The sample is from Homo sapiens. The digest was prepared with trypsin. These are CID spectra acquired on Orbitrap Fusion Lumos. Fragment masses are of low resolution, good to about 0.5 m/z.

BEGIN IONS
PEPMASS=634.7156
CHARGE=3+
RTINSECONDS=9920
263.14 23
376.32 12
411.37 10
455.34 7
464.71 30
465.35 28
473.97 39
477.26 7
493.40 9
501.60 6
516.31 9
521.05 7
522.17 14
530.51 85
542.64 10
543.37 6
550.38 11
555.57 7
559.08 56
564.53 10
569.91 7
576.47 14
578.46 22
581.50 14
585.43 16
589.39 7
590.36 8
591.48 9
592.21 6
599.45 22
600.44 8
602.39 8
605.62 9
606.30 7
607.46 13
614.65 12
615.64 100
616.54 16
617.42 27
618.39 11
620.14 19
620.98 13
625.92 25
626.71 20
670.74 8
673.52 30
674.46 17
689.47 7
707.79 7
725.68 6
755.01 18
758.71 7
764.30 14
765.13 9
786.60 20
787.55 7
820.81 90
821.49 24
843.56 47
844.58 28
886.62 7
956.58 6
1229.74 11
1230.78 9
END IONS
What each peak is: 263.14 is y2 | 376.32 is y3 | 464.71 is b8-18^2 | 473.97 is b8^2 | 530.51 is b9^2 | 559.08 is b10^2 | 576.47 is y5 | 615.64 is b11^2 | 673.52 is y6 | 674.46 is y6 iso1 | 689.47 is a5 | 707.79 is b13^2 | 755.01 is b14-18^2 | 764.30 is b14^2 | 786.60 is y7 | 787.55 is y7 iso1 | 820.81 is b15^2 | 843.56 is y8 | 844.58 is y8 iso1 | 956.58 is y9 | 1229.74 is b11 | 1230.78 is b11 iso1
Interpretation: [TMT6plex]-AFAVVASALGIPSLLPF [highly likely, 90%]
Monoisotopic mass: 1901.1229 Da
Matched intensity: 57%
Organism: Homo sapiens
Precursor neutral mass: 1901.125 Da
Peptide ends: one end was not made by the enzyme